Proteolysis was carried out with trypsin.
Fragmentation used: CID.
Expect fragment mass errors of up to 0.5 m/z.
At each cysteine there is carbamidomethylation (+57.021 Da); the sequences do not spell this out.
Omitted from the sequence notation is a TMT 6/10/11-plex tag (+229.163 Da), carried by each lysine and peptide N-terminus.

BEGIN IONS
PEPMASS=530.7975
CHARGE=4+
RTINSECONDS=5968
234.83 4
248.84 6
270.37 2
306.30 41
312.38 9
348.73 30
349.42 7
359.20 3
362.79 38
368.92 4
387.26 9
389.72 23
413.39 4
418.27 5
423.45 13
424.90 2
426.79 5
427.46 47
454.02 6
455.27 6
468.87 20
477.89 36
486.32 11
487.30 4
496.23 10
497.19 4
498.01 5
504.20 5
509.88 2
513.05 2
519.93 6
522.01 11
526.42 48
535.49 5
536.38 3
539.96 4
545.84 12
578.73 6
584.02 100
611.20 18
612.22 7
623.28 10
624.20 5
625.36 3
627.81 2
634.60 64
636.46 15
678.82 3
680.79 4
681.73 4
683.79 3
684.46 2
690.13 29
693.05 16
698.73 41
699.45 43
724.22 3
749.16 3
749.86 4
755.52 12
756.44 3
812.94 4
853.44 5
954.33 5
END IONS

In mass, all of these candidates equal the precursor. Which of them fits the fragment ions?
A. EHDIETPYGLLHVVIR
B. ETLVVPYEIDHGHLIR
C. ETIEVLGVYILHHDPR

A: EHDIETPYGLLHVVIR. b and y ions matched in the spectrum: 33 for A, 3 for B and 3 for C.

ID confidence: almost certain, 99%
Labelled peaks:
306.30 → b3²⁺
312.38 → y5²⁺
359.20 → b1
362.79 → b4²⁺
387.26 → y3
389.72 → y10³⁺
423.45 → y11³⁺
427.46 → b5²⁺
468.87 → b6-H2O²⁺
477.89 → b6²⁺
486.32 → y4
487.30 → y4 13C
496.23 → b2
497.19 → b2 13C
535.49 → y9²⁺
545.84 → b12³⁺
584.02 → y10²⁺
611.20 → b3
612.22 → b3 13C
623.28 → y5
624.20 → y5 13C
634.60 → y11²⁺
636.46 → b9²⁺
693.05 → b10²⁺
698.73 → y12²⁺
755.52 → y13²⁺
812.94 → y14²⁺
853.44 → b5